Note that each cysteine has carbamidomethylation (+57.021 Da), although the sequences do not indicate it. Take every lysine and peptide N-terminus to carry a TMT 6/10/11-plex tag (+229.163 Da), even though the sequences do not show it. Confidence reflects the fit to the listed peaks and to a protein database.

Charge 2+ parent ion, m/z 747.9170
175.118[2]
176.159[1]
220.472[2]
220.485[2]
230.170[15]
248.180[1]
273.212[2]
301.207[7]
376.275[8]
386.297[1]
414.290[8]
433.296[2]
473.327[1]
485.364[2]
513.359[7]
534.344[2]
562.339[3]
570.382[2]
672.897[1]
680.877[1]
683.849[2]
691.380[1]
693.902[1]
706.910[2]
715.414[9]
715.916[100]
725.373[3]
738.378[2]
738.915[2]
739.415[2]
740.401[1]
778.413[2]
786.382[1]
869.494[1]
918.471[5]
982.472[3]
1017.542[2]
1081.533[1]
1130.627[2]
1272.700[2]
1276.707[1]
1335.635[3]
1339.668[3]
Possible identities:
1. ALVGM(+15.99)SEGEK [99%]
Backbone bonds with an ion: 8 of 9
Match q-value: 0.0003
Protein match: Peptidyl-prolyl cis-trans isomerase (DQK91_18360, A0A6P1ZF70)
Protein's organism: Oceanidesulfovibrio marinus
Cleavage: one end was not made by the enzyme
Residues the ladder does not order: G8-E9
Peak assignments: whole tag at 230.170, a1+ at 273.212, b1+ at 301.207, y1+ at 376.275, a2+ at 386.297, b2+ at 414.290, a3+ at 485.364, b3+ at 513.359, y3+ at 562.339, b4+ at 570.382, y4+ at 691.380, p-CH4SO++ at 715.916, p-H2O++ at 738.915, p-H2O++ iso1 at 739.415, y5+ at 778.413, b7-CH4SO+ at 869.494, y7-CH4SO+ at 918.471, y7+ at 982.472, y8-CH4SO+ at 1017.542, y8+ at 1081.533, y9-CH4SO+ at 1130.627

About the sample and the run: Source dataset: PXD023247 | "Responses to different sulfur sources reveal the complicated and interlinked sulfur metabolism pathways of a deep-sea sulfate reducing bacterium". Material from Oceanidesulfovibrio marinus was analysed. Sample conditions: run type: fraction series; strain: CS1; material: cells. Proteins were digested with trypsin. Recorded with HCD fragmentation (instrument: Q Exactive Plus).